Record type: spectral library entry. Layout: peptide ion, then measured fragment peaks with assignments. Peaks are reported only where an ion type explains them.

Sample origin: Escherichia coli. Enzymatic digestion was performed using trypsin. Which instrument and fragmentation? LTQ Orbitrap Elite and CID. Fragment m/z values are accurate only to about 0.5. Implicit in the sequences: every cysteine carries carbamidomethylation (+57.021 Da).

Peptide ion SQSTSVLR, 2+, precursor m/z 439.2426
  (175.0, 11) = y1
  (215.9, 69) = b2
  (288.1, 8) = y2
  (302.9, 10) = b3
  (386.1, 8) = b4-H2O
  (430.3, 100) = precursor-H2O²⁺
  (474.2, 7) = y4
  (575.3, 17) = y5
  (576.3, 4) = y5+i
  (644.3, 5) = y6-H2O
  (662.3, 96) = y6
  (663.3, 14) = y6+i
Confidence: secure